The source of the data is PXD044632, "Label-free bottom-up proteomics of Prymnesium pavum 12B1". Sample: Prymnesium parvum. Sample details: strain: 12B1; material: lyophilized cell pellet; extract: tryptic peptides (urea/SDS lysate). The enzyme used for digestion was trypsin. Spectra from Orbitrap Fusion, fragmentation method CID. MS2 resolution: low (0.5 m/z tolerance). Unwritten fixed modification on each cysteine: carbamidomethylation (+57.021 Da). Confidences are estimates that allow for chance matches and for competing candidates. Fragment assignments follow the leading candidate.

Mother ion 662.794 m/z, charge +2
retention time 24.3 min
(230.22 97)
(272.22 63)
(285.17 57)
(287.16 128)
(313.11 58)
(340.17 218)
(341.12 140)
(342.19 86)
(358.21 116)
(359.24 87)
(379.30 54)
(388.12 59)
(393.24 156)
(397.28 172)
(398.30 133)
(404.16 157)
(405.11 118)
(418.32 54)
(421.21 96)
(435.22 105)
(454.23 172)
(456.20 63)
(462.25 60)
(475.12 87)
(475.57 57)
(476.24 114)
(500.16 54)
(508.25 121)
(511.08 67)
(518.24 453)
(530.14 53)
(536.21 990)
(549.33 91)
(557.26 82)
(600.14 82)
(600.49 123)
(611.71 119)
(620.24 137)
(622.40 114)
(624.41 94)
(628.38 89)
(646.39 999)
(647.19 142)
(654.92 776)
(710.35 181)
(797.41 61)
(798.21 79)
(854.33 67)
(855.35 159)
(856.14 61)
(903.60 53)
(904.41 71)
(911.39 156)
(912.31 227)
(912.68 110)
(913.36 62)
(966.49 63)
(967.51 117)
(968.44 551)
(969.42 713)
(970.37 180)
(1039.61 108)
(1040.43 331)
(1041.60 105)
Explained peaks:
y(4) 404.16
y(5) +A 475.12
y(6) +F 622.40
y(11) 967.51
b(4) 287.16
b(5) +A 358.21
y(2)-H2O 272.22
y(9)-H2O++ 418.32
b(5)-H2O 340.17
b(6)-H2O 397.28
b(7)-H2O 454.23
b(12)-NH3 904.41
Proposed sequence: TGGAAGGGSSFAGGDR (90%)
PTMs: none
Molecular formula: C52H81N19O22
Monoisotopic mass: 1323.5804 Da
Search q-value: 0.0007
Precursor neutral mass: 1323.573 Da